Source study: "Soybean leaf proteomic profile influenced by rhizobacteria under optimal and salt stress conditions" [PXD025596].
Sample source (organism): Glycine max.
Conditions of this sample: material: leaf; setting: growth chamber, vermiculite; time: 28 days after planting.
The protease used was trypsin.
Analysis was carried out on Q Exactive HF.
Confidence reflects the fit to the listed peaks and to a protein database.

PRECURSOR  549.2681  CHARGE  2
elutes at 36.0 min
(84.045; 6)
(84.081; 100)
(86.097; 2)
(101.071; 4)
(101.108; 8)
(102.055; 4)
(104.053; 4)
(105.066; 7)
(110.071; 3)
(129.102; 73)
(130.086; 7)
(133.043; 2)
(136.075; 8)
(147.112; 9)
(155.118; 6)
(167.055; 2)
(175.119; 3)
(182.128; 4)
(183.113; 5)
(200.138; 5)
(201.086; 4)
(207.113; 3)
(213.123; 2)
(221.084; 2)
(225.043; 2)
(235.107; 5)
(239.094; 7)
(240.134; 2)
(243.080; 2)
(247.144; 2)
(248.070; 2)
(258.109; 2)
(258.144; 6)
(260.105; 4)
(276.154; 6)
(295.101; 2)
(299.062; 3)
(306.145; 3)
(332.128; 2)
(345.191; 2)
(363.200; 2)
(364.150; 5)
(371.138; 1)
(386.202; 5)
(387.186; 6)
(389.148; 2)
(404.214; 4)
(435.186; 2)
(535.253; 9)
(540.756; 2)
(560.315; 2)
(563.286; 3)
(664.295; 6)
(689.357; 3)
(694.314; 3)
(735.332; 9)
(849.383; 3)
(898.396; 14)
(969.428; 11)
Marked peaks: 147.112 = y1 +K; 276.154 = y2 +E; 404.214 = y3 +Q; 535.253 = y4 +M; 664.295 = y5 +E; 735.332 = y6 +A; 898.396 = y7 +Y; 969.428 = y8 +A; 200.138 = b2 +KA; 363.200 = b3 +Y; 563.286 = b5 +AE; 694.314 = b6 +M; 129.102 = y1-H2O; 130.086 = y1-NH3; 258.144 = y2-H2O; 386.202 = y3-H2O; 387.186 = y3-NH3; 182.128 = b2-H2O; 183.113 = b2-NH3; 345.191 = b3-H2O; 101.108 = a1; 540.756 = parent-NH3++; 306.145 = internal AYA; 332.128 = internal AEM; 364.150 = internal YAE; 371.138 = internal EMQ-H2O; 389.148 = internal EMQ; 435.186 = internal AYAE; 84.045 = E-H2O immonium; 84.081 = K-NH3 immonium; 101.071 = Q immonium; 102.055 = E immonium; 104.053 = M immonium; 136.075 = Y immonium
Peptide candidates:
1. KAYAEMQEK (confidence 0.99)
Elemental formula: C47H76N12O16S; Error: -0.6 ppm; Share of listed intensity explained: 81%; Backbone bonds with an ion: 8 of 8; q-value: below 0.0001; Observed mass: 1096.522 Da; Stretches of unproven order: none